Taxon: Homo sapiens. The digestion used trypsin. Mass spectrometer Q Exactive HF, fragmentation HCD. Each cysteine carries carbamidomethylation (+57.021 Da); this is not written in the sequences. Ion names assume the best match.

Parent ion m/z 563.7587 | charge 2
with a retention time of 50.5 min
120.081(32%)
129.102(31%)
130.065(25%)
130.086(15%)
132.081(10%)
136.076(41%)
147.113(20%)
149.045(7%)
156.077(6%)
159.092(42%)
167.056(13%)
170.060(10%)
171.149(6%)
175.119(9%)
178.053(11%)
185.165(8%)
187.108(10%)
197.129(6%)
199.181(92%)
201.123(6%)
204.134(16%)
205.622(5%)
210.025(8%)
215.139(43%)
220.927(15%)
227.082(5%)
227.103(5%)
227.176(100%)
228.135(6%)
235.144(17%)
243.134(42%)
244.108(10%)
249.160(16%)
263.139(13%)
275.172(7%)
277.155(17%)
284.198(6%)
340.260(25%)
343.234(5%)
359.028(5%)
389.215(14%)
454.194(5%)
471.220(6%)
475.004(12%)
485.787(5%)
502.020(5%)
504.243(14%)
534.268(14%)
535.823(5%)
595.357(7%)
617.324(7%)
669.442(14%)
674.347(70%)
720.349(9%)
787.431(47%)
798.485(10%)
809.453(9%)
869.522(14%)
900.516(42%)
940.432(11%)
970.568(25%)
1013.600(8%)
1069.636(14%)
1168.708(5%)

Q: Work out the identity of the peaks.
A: y(1) = 147.113, y(2) = 204.134, y(5) = 534.268, y(6) = 720.349, y(8) = 940.432, b(2) = 244.108, y(1)-H2O = 129.102, y(1)-NH3 = 130.086, y(2)-NH3 = 187.108, imm Y = 136.076, imm W = 159.092

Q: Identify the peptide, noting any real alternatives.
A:
- WGYWGSWGK [99%]
Likely also present: ILLLGLDNAGK (2+, m/z 563.85): b(2) = 227.176, y(3) = 275.172, b(3) = 340.260, y(4) = 389.215, y(5) = 504.243, y(6) = 617.324, y(7) = 674.347, y(8) = 787.431, y(9) = 900.516, y(10) = 1013.600